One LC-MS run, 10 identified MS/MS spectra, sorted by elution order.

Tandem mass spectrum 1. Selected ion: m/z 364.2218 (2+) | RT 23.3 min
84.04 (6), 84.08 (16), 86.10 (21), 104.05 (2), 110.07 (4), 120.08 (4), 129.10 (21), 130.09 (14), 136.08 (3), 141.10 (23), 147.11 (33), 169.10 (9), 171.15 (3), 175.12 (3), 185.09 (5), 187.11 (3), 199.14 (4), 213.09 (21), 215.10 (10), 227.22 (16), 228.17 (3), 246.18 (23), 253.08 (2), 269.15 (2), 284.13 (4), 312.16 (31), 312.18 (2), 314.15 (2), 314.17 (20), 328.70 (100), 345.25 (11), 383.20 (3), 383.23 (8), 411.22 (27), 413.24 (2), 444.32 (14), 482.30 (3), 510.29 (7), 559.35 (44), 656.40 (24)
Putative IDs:
* APDVVVK (almost certain)
Error: +2.0 ppm
Peaks accounted for: K-NH3 immonium (84.08), y1-H2O (129.10), y1-NH3 (130.09), a2 (141.10), y1 (147.11), b2 (169.10), internal VV-CO (171.15), internal PD-CO (185.09), internal DV-CO (187.11), internal VV (199.14), internal PD (213.09), internal DV (215.10), y2-H2O (228.17), y2 (246.18), b3 (284.13), internal PDV (312.16), internal DVV (314.17), y6²⁺ (328.70), y3 (345.25), b4 (383.20), internal PDVV (411.22), internal DVVV (413.24), y4 (444.32), internal PDVVV (510.29), y5 (559.35), y6 (656.40)

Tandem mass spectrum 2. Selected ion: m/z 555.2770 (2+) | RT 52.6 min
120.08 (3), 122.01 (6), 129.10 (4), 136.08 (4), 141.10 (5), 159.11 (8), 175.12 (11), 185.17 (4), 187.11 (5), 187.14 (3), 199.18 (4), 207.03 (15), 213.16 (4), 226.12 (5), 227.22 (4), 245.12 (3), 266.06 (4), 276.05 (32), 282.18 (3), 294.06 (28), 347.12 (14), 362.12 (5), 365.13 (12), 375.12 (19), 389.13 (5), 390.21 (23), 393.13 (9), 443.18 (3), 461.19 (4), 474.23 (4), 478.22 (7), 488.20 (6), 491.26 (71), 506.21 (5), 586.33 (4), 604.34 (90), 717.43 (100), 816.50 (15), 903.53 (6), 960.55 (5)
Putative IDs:
* C[+45.9877]GSVLITGASR (highly likely)
Peaks accounted for: a1 (122.01), internal SV-CO (159.11), y1 (175.12), internal VL-CO (185.17), internal SV (187.11), b2 (207.03), internal VL (213.16), y2-NH3 (245.12), a3 (266.06), b3-H2O (276.05), b3 (294.06), a4 (365.13), b4-H2O (375.12), y4 (390.21), b4 (393.13), y5-NH3 (474.23), a5 (478.22), b5-H2O (488.20), y5 (491.26), b5 (506.21), y6-H2O (586.33), y6 (604.34), y7 (717.43), y8 (816.50), y9 (903.53), y10 (960.55)

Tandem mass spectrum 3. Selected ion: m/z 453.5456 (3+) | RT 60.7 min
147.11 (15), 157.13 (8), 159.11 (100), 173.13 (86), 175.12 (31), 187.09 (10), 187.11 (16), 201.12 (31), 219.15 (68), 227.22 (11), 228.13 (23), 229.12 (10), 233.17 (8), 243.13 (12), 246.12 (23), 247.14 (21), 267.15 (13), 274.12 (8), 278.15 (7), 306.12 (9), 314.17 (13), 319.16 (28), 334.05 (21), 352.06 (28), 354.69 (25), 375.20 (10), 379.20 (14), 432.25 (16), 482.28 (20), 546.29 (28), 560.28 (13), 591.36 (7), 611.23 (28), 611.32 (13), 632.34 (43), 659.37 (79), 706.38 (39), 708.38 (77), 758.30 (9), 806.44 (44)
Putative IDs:
* SVC[+45.9877]SDLPEGHLR (highly likely)
Peaks accounted for: a2 (159.11), y1 (175.12), b2 (187.11), internal C[+45.9877]SD-H2O (334.05), internal C[+45.9877]SD (352.06), y6²⁺ (354.69), y4 (482.28), y5 (611.32), y6 (708.38)

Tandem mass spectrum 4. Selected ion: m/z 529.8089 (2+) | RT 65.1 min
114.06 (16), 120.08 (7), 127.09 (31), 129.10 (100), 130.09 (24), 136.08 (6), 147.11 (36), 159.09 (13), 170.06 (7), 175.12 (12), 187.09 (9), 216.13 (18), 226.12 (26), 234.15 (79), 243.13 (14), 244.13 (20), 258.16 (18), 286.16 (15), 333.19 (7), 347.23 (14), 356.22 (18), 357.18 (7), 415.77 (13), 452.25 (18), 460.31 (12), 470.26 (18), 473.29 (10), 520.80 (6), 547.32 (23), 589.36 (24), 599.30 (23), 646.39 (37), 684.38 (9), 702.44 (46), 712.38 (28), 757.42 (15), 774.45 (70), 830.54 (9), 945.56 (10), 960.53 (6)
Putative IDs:
* (+42.01)-ADKLELISK (almost certain)
Error: +1.2 ppm
Peaks accounted for: b1 (114.06), y1-H2O (129.10), y1-NH3 (130.09), y1 (147.11), y2-H2O (216.13), y2 (234.15), internal LE (243.13), internal DK (244.13), y3 (347.23), internal LEL (356.22), b3 (357.18), y7²⁺ (415.77), b4-H2O (452.25), y4 (460.31), b4 (470.26), y8²⁺ (473.29), p-H2O²⁺ (520.80), y5 (589.36), y6 (702.44), b6 (712.38), y7 (830.54), y8 (945.56)

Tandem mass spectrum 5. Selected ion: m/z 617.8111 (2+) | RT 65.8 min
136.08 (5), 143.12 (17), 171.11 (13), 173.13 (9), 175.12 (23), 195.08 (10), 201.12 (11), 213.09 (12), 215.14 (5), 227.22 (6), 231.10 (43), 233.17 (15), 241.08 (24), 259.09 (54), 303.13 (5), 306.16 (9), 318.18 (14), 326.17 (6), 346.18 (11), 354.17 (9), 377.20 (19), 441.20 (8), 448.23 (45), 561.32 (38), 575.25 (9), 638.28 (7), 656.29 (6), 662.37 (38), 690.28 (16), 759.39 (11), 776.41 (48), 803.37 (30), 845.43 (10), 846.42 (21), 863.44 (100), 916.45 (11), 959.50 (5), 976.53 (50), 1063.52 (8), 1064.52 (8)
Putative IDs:
* EELSNTLAAMR (almost certain)
Error: +4.3 ppm
Peaks accounted for: internal LS-CO (173.13), y1 (175.12), internal LS (201.12), internal TL (215.14), a2 (231.10), b2-H2O (241.08), b2 (259.09), internal SNT (303.13), y2 (306.16), b3-H2O (354.17), y3 (377.20), b4-H2O (441.20), y4 (448.23), y5 (561.32), b6-H2O (656.29), y6 (662.37), y7-NH3 (759.39), y7 (776.41), y8-H2O (845.43), y8-NH3 (846.42), y8 (863.44), y9-NH3 (959.50), y9 (976.53)

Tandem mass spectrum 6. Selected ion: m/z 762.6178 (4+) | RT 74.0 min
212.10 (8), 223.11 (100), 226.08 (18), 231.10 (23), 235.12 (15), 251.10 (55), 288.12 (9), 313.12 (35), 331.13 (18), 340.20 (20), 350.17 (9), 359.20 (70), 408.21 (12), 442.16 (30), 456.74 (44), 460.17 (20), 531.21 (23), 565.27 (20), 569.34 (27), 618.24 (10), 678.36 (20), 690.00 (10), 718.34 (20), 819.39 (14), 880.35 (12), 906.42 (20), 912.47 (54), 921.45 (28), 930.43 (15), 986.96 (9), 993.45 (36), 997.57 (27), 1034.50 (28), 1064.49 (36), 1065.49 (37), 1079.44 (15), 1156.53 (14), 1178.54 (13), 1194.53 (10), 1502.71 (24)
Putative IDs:
* SYVTEIDATPEPNKPSQYDPHLGFGER (highly likely)
Error: +3.7 ppm
Peaks accounted for: internal PN (212.10), a2 (223.11), internal TE (231.10), internal PH (235.12), b2 (251.10), internal DAT (288.12), internal PNK (340.20), b3 (350.17), y7²⁺ (408.21), y8²⁺ (456.74), y5 (565.27), y6 (678.36), y18³⁺ (690.00), y8 (912.47), y16²⁺ (921.45), y18²⁺ (1034.50), y13 (1502.71)

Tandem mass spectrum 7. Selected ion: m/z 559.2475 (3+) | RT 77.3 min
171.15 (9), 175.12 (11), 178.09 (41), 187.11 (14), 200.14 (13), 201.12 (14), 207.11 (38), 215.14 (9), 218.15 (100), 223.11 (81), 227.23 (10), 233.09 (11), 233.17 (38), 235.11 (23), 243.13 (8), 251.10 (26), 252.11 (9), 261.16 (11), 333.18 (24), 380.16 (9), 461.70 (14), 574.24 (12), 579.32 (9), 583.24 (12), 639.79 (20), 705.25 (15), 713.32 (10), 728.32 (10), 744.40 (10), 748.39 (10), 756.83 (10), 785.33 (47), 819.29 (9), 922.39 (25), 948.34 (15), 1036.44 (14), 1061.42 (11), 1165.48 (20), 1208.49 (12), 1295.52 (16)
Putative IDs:
* YSFIENHGC[+45.9877]FVDAK (highly likely)
Peaks accounted for: y2-H2O (200.14), y2-NH3 (201.12), internal SF-CO (207.11), internal IE-CO (215.14), y2 (218.15), a2 (223.11), b2-H2O (233.09), internal FI-CO (233.17), internal SF (235.11), internal IE (243.13), b2 (251.10), internal NH (252.11), internal FI (261.16), y3 (333.18), b3-H2O (380.16), y8²⁺ (461.70), y10-H2O²⁺ (574.24), y5 (579.32), y10²⁺ (583.24), y11²⁺ (639.79), y12²⁺ (713.32), y6 (728.32), y13²⁺ (756.83), y7 (785.33), y8 (922.39), y9 (1036.44), y10 (1165.48)

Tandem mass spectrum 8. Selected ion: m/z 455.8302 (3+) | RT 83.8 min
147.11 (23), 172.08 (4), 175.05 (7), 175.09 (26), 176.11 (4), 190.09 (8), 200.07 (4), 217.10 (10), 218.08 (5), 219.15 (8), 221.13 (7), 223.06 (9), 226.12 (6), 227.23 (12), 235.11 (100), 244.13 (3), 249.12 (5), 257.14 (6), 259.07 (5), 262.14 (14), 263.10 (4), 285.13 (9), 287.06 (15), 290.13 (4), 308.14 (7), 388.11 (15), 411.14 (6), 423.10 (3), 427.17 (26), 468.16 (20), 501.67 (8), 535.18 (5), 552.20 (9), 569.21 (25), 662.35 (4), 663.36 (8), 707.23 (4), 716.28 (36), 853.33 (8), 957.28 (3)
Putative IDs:
* DFTC[+45.9877]HFTGC[+45.9877]DK (highly likely)
Peaks accounted for: y1 (147.11), internal FT-CO (221.13), a2 (235.11), y2-H2O (244.13), internal FT (249.12), internal HF-CO (257.14), internal C[+45.9877]H-CO (259.07), y2 (262.14), b2 (263.10), internal HF (285.13), internal C[+45.9877]H (287.06), internal TC[+45.9877]H (388.11), y3 (411.14), internal TGC[+45.9877]D (423.10), y7²⁺ (427.17), y4 (468.16), y8²⁺ (501.67), internal FTC[+45.9877]H (535.18), y9²⁺ (552.20), y5 (569.21), y6 (716.28), y7 (853.33)

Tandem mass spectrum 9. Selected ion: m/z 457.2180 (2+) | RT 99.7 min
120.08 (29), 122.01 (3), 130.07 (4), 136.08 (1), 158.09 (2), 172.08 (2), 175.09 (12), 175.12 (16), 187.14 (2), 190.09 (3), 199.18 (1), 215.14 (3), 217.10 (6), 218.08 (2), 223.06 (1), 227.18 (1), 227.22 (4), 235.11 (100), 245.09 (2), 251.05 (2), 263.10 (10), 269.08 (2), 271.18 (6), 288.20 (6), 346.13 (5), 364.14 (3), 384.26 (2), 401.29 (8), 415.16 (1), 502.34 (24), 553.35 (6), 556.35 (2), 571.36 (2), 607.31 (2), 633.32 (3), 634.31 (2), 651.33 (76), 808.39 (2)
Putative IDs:
* DFC[+45.9877]TLIR (highly likely)
Peaks accounted for: F immonium (120.08), y1-NH3 (158.09), y1 (175.12), internal TL-CO (187.14), internal LI-CO (199.18), internal TL (215.14), internal C[+45.9877]T-CO (223.06), internal LI (227.18), a2 (235.11), b2-H2O (245.09), internal C[+45.9877]T (251.05), b2 (263.10), y2-NH3 (271.18), y2 (288.20), internal C[+45.9877]TL-H2O (346.13), internal C[+45.9877]TL (364.14), y3-NH3 (384.26), y3 (401.29), y4 (502.34), y5-H2O (633.32), y5-NH3 (634.31), y5 (651.33)

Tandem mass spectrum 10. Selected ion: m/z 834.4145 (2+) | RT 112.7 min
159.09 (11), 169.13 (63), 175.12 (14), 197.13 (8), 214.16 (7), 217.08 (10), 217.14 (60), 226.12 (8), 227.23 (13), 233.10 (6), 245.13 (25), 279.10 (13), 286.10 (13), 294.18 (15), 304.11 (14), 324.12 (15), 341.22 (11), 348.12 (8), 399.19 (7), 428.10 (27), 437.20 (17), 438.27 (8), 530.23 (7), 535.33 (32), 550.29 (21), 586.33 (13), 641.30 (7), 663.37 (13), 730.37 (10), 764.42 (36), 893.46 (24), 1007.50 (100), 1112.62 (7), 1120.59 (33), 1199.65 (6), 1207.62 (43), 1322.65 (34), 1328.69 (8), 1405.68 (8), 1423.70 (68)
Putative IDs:
* LMTDSINETILLC[+45.9877]R (highly likely)
Peaks accounted for: y1 (175.12), internal TD (217.08), a2 (217.14), internal MT (233.10), b2 (245.13), internal TDS-H2O (286.10), internal TDS (304.11), y2 (324.12), internal MTD (348.12), y3 (437.20), b5-H2O (530.23), y4 (550.29), y5 (663.37), y6 (764.42), y7 (893.46), y8 (1007.50), y9 (1120.59), y10 (1207.62), y11 (1322.65), y12-H2O (1405.68), y12 (1423.70)

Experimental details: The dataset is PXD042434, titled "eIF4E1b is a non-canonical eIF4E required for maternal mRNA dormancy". Species sampled: Danio rerio. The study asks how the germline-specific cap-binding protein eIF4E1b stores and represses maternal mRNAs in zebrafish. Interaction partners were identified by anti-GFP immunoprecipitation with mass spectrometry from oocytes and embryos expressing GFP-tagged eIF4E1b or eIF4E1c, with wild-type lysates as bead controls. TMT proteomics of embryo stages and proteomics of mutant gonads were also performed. For digestion, trypsin was used. The fragments were produced by HCD.